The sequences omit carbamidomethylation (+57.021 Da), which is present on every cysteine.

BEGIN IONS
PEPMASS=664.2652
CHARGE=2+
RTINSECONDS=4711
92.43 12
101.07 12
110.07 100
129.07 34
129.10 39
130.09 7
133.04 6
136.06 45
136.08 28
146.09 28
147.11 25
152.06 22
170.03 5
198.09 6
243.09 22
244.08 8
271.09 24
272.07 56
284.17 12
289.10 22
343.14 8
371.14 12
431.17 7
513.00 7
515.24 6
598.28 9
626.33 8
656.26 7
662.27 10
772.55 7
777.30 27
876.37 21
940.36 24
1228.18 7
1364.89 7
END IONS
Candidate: QCVYDM[Oxidation]CAHK
ID confidence: 0.99
Modified residues: oxidation on M6; Chemical formula: C53H82N16O18S3; Monoisotopic mass: 1326.5155 Da; Backbone bonds with an ion: 7 of 9; Protein: Mucin-2 (Fcgbp, E9Q9C6); Location: 2253-2262; Residues the ladder does not order: Q1-C2, C7-A8
Assigned peaks: 101.07 [a1]; 110.07 [H immonium]; 129.10 [y1-18]; 130.09 [y1-17]; 133.04 [C(cam) immonium]; 136.08 [Y immonium]; 147.11 [y1]; 271.09 [b2-18]; 272.07 [b2-17]; 284.17 [y2]; 289.10 [b2]; 371.14 [b3-17]; 515.24 [y4]; 598.28 [y5-64]; 662.27 [y5]; 777.30 [y6]; 876.37 [y7-64]; 940.36 [y7]

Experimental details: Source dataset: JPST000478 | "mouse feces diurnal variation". The sample was sourced from Mus musculus. Recorded for this sample: material: feces. Digestion: trypsin. The instrument was Q Exactive.